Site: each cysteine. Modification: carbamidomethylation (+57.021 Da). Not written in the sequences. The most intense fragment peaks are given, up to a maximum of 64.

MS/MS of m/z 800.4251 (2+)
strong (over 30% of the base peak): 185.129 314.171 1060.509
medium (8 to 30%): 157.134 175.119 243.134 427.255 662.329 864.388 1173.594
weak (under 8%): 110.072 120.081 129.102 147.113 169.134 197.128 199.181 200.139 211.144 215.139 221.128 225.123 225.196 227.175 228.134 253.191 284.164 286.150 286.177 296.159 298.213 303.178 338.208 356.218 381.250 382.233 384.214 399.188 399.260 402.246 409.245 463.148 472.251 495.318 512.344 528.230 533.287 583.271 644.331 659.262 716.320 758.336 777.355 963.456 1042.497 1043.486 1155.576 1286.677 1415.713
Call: ALEILPVSDEMVQR
Confidence in the match: very strong, 99%
Modifications: none
Molecular formula: C69H118N18O23S
Calculated monoisotopic mass: 1598.8338 Da
Mass error: +1.2 ppm
Cleavages seen: 12 of 13
Measured neutral mass: 1598.836 Da
Order taken from the database: A1-L2
Ions assigned:
175.119 y1
303.178 y2
402.246 y3
533.287 y4
662.329 y5
777.355 y6
864.388 y7
963.456 y8
1060.509 y9
1173.594 y10
1286.677 y11
1415.713 y12
185.129 b2
314.171 b3
427.255 b4
286.150 y2-17
1042.497 y9-18
1043.486 y9-17
1155.576 y10-18
296.159 b3-18
409.245 b4-18
157.134 a2
286.177 a3
399.260 a4
169.134 internal PV-28
197.128 internal PV
199.181 internal IL-28
200.139 internal VQ-28
211.144 internal LP
215.139 internal LE-28
225.123 internal LE-18
227.175 internal IL
228.134 internal VQ
243.134 internal LE
338.208 internal LEI-18
356.218 internal LEI
399.188 internal PVSD
463.148 internal SDEM
528.230 internal PVSDE

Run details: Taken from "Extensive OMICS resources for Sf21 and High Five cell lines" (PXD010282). Organisms in this study: Spodoptera frugiperda and Trichoplusia ni. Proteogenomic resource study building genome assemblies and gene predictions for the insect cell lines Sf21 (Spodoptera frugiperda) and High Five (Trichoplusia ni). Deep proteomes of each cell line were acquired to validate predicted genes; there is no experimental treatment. Recorded for this sample: strain: Sf21; material: cells; extract: tryptic peptides, high pH reversed-phase prefractionated; method: MaxQuant Andromeda peak list, HCD FTMS. Proteins were digested with trypsin. Peaks come from MaxQuant's processed lists, in which most multiply charged fragments are given as 1+.